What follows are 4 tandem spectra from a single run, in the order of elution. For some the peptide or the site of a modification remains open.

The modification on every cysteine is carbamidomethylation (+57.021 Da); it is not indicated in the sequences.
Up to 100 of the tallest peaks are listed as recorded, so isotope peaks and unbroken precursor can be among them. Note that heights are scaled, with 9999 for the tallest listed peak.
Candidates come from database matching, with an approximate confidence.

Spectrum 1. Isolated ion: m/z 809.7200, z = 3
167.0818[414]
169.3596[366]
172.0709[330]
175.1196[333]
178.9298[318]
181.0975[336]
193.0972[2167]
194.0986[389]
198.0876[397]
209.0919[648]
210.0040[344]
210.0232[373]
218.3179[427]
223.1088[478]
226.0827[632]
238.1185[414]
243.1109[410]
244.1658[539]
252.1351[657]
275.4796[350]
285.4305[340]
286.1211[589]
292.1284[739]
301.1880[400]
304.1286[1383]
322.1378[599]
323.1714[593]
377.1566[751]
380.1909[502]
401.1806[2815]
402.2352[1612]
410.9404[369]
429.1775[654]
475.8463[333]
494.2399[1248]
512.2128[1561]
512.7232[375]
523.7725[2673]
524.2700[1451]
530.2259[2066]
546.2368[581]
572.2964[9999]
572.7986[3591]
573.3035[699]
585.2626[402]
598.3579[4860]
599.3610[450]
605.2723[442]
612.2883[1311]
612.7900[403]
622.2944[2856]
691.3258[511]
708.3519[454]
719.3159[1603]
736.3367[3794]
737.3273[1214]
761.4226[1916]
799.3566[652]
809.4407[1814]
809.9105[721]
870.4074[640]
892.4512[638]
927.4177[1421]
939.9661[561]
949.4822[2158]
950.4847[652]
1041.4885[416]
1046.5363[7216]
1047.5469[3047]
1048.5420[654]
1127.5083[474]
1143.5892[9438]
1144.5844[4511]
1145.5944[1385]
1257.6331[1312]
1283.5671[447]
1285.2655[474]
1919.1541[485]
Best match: EPGYTPPGAGNQNPPGMYPVTGPK selected as M+1
Assignment confidence: 0.90
PTMs: none | Explained intensity: 69% | Bonds covered: 13 of 23 | Protein: Lipoma-preferred partner (LPP, Q93052) | Taxon: Homo sapiens
Labelled peaks:
572.2964 y11^2+
1143.5892 y11
1046.5363 y10
598.3579 y6
1144.5844 y11 isotope
572.7986 y11^2+ isotope
1047.5469 y10 isotope
523.7725 y10^2+
949.4822 y9
530.2259 b5-H2O
761.4226 y7
402.2352 y4
524.2700 y10^2+ isotope
927.4177 b10
1145.5944 y11 2nd isotope
304.1286 internal GYT-H2O
1257.6331 y12
494.2399 internal PPGAGN
573.3035 y11^2+ 2nd isotope
252.1351 internal PPG
429.1775 b4-H2O
1048.5420 y10 2nd isotope
799.3566 b8
950.4847 y9 isotope
209.0919 b2-H2O
870.4074 b9
322.1378 internal GYT
323.1714 internal PPGA
286.1211 internal PGM
546.2368 internal PPGMY
939.9661 y19^2+
244.1658 y2
380.1909 internal PPGAG
599.3610 y6 isotope
1283.5671 b13
243.1109 internal NQ
301.1880 y3
172.0709 internal GN

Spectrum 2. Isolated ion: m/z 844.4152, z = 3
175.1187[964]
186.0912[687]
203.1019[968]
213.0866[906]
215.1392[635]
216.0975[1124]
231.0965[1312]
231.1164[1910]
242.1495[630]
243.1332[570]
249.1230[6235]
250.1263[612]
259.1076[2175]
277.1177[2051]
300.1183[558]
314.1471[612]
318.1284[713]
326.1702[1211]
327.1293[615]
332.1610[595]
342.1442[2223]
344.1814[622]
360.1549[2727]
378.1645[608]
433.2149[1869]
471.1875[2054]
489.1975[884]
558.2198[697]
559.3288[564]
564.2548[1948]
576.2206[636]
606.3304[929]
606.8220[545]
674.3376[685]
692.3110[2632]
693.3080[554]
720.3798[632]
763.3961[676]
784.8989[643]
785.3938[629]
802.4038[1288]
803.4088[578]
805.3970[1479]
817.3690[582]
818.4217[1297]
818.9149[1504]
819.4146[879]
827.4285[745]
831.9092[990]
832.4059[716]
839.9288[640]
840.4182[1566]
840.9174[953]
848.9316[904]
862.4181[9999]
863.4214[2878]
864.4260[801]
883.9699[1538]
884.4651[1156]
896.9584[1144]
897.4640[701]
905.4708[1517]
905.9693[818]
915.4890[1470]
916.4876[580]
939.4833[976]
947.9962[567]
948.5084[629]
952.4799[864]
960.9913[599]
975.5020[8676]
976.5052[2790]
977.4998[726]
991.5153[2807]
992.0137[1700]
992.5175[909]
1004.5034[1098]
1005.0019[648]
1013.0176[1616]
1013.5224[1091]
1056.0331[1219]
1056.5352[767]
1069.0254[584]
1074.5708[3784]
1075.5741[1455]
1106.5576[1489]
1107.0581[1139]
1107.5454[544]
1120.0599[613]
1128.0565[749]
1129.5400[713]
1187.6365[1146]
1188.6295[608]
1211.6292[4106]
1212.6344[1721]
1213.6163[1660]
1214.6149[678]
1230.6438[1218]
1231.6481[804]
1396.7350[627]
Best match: EFTESQLQEGK[Carbamyl]HVIGLQMGSNR
Assignment confidence: 0.99
PTMs: carbamylation on K11 | Explained intensity: 63% | Bonds covered: 16 of 21 | Protein: Transgelin (TAGLN, Q01995) | Taxon: Homo sapiens
Labelled peaks:
862.4181 y8
975.5020 y9
249.1230 a2
1211.6292 y11
1074.5708 y10
863.4214 y8 isotope
976.5052 y9 isotope
360.1549 b3-H2O
692.3110 y6
259.1076 b2-H2O
277.1177 b2
564.2548 y5
433.2149 y4
1212.6344 y11 isotope
1013.0176 y18^2+
840.4182 y15-NH3^2+
905.4708 y16^2+
805.3970 y7
1075.5741 y10 isotope
231.0965 internal TE
896.9584 y16-NH3^2+
216.0975 internal SQ
1004.5034 y18-NH3^2+
1013.5224 y18^2+ isotope
203.1019 internal TE-CO
175.1187 y1
840.9174 y15-NH3^2+ isotope
213.0866 internal TE-H2O
848.9316 y15^2+
489.1975 b4-H2O
905.9693 y16^2+ isotope
864.4260 y8 2nd isotope
1128.0565 y20^2+
977.4998 y9 2nd isotope
318.1284 internal TES
897.4640 y16-NH3^2+ isotope
1005.0019 y18-NH3^2+ isotope
784.8989 y14^2+
839.9288 y15-H2O^2+
720.3798 y13^2+
242.1495 internal QL
785.3938 y14^2+ isotope
250.1263 a2 isotope
378.1645 b3
960.9913 y17-NH3^2+
1069.0254 y19-NH3^2+
817.3690 b7-H2O
300.1183 internal TES-H2O
693.3080 y6 isotope

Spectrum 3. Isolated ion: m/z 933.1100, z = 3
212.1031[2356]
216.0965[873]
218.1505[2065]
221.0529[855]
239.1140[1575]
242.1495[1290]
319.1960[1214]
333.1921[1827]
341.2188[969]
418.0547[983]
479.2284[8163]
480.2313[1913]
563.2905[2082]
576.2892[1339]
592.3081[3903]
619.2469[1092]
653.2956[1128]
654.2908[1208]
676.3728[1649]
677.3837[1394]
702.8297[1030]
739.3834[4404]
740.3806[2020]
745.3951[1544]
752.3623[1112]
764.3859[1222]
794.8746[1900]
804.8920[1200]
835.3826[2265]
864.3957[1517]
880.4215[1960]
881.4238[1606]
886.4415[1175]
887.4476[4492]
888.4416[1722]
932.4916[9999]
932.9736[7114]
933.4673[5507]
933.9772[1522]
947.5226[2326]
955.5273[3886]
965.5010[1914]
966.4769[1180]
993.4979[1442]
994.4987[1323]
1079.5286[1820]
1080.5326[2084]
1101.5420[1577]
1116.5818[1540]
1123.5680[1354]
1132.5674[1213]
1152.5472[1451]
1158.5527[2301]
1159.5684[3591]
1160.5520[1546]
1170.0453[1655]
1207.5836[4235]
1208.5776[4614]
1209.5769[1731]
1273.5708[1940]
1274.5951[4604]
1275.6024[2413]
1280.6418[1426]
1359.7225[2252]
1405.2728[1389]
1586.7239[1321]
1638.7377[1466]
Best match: HTGSGILSM[Oxidation]ANAGPNTNGSQFFICTAK
Assignment confidence: 0.90
PTMs: oxidation on M9 | Explained intensity: 20% | Bonds covered: 9 of 26
Labelled peaks:
479.2284 y4
739.3834 y6
592.3081 y5
1158.5527 y10
218.1505 y2
740.3806 y6 isotope
480.2313 y4 isotope
1101.5420 y9
239.1140 b2
319.1960 y3
886.4415 y7

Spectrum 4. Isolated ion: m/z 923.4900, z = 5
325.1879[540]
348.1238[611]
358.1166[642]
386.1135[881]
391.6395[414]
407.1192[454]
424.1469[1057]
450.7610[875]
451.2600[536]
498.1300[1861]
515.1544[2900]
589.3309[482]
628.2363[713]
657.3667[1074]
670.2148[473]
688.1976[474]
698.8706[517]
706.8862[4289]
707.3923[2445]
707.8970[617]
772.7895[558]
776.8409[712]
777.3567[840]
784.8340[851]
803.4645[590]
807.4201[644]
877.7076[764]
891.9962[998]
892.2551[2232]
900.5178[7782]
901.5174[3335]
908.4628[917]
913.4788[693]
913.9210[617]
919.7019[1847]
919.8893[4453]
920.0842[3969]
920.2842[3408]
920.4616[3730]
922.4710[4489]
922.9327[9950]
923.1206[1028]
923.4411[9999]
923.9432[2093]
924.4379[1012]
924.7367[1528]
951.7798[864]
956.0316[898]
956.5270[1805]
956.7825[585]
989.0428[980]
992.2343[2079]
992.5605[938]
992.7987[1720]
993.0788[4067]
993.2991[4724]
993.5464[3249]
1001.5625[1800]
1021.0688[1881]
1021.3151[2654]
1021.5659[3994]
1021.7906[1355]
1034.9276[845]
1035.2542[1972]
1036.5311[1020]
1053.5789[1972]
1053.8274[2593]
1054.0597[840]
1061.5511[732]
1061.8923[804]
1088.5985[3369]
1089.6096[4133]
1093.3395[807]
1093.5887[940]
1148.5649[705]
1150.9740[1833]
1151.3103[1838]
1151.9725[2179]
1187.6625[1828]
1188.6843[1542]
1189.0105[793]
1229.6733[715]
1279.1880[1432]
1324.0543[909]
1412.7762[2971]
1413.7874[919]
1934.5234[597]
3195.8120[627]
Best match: QNCELFEQLGEYKFQNALLVRYTKKVPQVSTPTLVEVSR selected as M+1
Assignment confidence: 0.35
Other candidates: Q[Deamidated]NCELFEQLGEYKFQNALLVRYTKKVPQVSTPTLVEVSR, 0.15
Labelled peaks for the first candidate:
900.5178 y8
919.8893 p-NH3^5+
706.8862 y13^2+
1089.6096 y10 isotope
920.0842 p-NH3^5+ isotope
920.2842 p-NH3^5+ 2nd isotope
1088.5985 y10
901.5174 y8 isotope
1412.7762 y13
515.1544 b4-NH3
707.3923 y13^2+ isotope
1151.3103 y30^3+ isotope
1150.9740 y30^3+
1187.6625 y11
1001.5625 y9
1188.6843 y31^3+
1413.7874 y13 isotope
386.1135 b3-NH3
450.7610 y8^2+
1189.0105 y31^3+ isotope
628.2363 b5-NH3
707.8970 y13^2+ 2nd isotope
803.4645 y7
325.1879 internal VPQ
451.2600 y8^2+ isotope
589.3309 y5

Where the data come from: Sample organism: Homo sapiens. Extracellular matrix remodelling in varicose saphenous veins was compared with normal saphenous veins using proteomics. ECM proteins were sequentially extracted with NaCl and guanidine hydrochloride from tissue of six patients per group. Sample conditions: material: saphenous vein tissue; clinical group: varicose vein; extract: 0.5 M NaCl extract. Peptides were produced with trypsin as the protease. For these spectra the fragmentation method was HCD.